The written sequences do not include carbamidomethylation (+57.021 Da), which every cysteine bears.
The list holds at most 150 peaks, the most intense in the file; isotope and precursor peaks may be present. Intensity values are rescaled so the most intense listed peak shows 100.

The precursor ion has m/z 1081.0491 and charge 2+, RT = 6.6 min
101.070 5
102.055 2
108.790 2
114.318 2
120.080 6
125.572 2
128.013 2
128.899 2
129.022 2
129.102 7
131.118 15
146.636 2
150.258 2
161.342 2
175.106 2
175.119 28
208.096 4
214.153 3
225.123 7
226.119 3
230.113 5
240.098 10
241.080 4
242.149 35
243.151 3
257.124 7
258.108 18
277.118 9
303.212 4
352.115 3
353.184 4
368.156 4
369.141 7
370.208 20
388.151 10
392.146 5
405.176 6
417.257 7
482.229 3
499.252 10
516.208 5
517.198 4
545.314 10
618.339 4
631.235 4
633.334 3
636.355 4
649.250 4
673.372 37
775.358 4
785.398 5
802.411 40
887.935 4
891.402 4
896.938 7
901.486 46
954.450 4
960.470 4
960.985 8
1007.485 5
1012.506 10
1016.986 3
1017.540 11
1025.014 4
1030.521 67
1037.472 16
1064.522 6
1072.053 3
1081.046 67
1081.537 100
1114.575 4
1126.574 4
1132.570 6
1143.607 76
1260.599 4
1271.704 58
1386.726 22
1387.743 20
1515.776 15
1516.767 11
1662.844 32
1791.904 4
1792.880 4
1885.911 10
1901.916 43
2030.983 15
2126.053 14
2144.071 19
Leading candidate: LQQEFEDKLEVEQQNKR
Chance of being right: 0.99
Formula: C92H149N27O33
Monoisotopic mass: 2160.0811 Da
Precursor mass error: +1.2 ppm
Intensity explained: 69%
Bond coverage: 15 of 16
Observed mass: 2160.084 Da
Labelled peaks: [(1143.607, "y_9"), (1030.521, "y_8"), (1081.046, "parent++"), (1271.704, "y_10"), (901.486, "y_7"), (1901.916, "y_15-H2O"), (802.411, "y_6"), (673.372, "y_5"), (242.149, "b_2"), (1662.844, "y_13"), (175.119, "y_1"), (1386.726, "y_11"), (370.208, "b_3"), (258.108, "internal-QE"), (1515.776, "y_12"), (2030.983, "y_16-NH3"), (1516.767, "y_12 13C"), (545.314, "y_4"), (1012.506, "y_8-H2O"), (240.098, "internal-QE-H2O"), (499.252, "b_4"), (277.118, "internal-EF"), (225.123, "b_2-NH3"), (257.124, "internal-QQ"), (417.257, "y_3"), (120.080, "imm(F)"), (405.176, "internal-QEF"), (392.146, "internal-FED"), (101.070, "imm(Q)"), (785.398, "y_6-NH3"), (230.113, "internal-QE-CO"), (303.212, "y_2"), (353.184, "b_3-NH3"), (960.470, "y_15++"), (636.355, "y_10++"), (887.935, "y_14-NH3++"), (1260.599, "b_10"), (1126.574, "y_9-NH3"), (1791.904, "y_14"), (775.358, "b_6"), (214.153, "a_2"), (1072.053, "parent-H2O++"), (482.229, "b_4-NH3"), (243.151, "b_2 13C"), (102.055, "imm(E)")]

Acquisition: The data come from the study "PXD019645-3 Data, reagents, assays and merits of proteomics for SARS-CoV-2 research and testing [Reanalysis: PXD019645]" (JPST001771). Sample conditions: material: cells. Digested with trypsin. Spectra from Orbitrap Fusion Lumos.